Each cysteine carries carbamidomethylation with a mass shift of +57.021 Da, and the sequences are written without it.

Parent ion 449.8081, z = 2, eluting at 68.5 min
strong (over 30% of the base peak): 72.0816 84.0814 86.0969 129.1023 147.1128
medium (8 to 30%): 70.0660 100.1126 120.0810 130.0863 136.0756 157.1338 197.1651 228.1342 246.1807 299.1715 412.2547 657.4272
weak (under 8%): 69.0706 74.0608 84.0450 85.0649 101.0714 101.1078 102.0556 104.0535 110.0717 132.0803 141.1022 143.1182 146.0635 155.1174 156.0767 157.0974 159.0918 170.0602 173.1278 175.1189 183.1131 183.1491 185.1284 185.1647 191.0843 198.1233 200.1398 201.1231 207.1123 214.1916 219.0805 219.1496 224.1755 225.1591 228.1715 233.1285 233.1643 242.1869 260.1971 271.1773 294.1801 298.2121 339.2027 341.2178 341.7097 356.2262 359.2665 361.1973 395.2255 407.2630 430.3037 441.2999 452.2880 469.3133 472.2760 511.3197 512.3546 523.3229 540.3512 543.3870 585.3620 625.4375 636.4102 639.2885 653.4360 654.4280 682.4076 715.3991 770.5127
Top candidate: KLNIAIVK
Conf.: confident
Chemical formula: C42H79N11O10; Calculated mass: 897.6011 Da; Explained intensity: 65%; Backbone bonds with an ion: 7 of 7
Fragment ions: V immonium 72.0816 | K-NH3 immonium 84.0814 | L/I immonium 86.0969 | a1 101.1078 | y1-H2O 129.1023 | y1-NH3 130.0863 | y1 147.1128 | a2 214.1916 | b2-H2O 224.1755 | b2-NH3 225.1591 | y2-H2O 228.1715 | b2 242.1869 | y2 246.1807 | internal IAI 298.2121 | internal NIA 299.1715 | b3-NH3 339.2027 | internal LNI 341.2178 | b3 356.2262 | y3 359.2665 | internal LNIA 412.2547 | y4 430.3037 | parent-NH3 2+ 441.2999 | b4-NH3 452.2880 | b4 469.3133 | a5 512.3546 | b5-NH3 523.3229 | b5 540.3512 | y5 543.3870 | a6 625.4375 | b6-NH3 636.4102 | b6 653.4360 | y6 657.4272 | y7 770.5127

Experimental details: Biological source: Glycine max. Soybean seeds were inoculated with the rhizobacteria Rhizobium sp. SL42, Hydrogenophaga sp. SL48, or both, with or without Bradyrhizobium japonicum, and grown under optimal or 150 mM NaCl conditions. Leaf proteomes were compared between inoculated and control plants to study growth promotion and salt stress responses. Experimental condition: material: leaf; setting: growth chamber, vermiculite; time: 28 days after planting. Peptides were produced with trypsin as the protease. For these measurements the instrument was Q Exactive HF.